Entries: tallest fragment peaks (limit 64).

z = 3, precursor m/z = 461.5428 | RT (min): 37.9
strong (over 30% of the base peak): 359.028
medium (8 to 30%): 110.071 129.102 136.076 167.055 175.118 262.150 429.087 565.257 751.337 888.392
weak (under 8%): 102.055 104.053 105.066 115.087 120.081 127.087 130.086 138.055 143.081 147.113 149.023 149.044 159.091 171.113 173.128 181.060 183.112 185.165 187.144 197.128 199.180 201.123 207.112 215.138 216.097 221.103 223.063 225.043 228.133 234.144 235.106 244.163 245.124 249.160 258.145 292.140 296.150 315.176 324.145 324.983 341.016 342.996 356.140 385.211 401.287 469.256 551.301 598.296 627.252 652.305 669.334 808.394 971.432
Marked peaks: y1+ 175.118; y2+ 262.150; y5+ 565.257; y6+ 751.337; y7+ 888.392; y2-NH3+ 245.124; y8-CH4SO+ 971.432; a2+ 249.160; internal AM(ox)H 356.140; imm. M 104.053; imm. H 110.071; imm. Y 136.076; imm. W 159.091
Proposed peptides: {"IYAM(ox)HWSTDSR": "secure, 99%"}
Calculated monoisotopic mass: 1381.6085 Da
Share of listed intensity explained: 32%
Taxon: Schistosoma mansoni
Measured neutral mass: 1381.607 Da

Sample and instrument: The sample is from Schistosoma mansoni. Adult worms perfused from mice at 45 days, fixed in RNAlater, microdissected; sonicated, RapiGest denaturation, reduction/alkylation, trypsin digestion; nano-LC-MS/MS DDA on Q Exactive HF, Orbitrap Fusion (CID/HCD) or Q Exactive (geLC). Sample details: material: male posterior third (back end); time: adult, 45 days after mouse infection; sex: male. Peptides were generated by digestion with trypsin.